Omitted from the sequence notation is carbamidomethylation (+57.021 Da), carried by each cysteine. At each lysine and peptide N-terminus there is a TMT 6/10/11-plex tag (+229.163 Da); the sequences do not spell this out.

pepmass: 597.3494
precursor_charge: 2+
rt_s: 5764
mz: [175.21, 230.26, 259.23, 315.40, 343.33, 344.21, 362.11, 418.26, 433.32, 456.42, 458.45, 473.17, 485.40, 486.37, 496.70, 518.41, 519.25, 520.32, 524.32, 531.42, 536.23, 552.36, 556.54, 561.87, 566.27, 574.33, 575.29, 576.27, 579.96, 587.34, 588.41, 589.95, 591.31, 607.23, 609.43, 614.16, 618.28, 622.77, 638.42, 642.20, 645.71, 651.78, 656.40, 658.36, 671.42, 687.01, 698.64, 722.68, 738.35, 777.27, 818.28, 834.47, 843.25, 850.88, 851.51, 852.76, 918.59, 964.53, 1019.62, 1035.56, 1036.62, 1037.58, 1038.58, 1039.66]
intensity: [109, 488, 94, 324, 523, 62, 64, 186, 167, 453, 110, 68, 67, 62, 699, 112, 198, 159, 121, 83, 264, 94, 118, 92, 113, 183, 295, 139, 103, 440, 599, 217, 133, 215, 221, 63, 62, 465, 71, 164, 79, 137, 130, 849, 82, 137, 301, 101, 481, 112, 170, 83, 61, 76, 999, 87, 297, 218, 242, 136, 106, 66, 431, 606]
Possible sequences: {"ILMAPYTR": "very strong, 99%"}
Modifications: only the fixed ones
Calculated mass: 1192.6841 Da
Error: +0.1 ppm
Protein: Decapping nuclease (PAPYR_6546, A0ABQ8UGG1)
Measured neutral mass: 1192.684 Da
Stretches of unproven order: P5-Y6
Peak annotations: 175.21 is y1, 259.23 is y2-NH3, 315.40 is a1, 343.33 is b1, 456.42 is b2, 519.25 is y4-NH3, 536.23 is y4, 587.34 is b3, 588.41 is parent-H2O²⁺, 607.23 is y5, 658.36 is b4, 738.35 is y6, 834.47 is y7-NH3, 851.51 is y7, 918.59 is b6, 1019.62 is b7

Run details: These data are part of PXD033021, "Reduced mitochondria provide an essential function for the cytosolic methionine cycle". Source organism: Paratrimastix pyriformis. The sample: material: cells; tmt channels: differential centrifugation subcellular fractions (LOPIT). The digesting enzyme was trypsin. Setup: Orbitrap Fusion, CID. Fragment masses are of low resolution, good to about 0.5 m/z.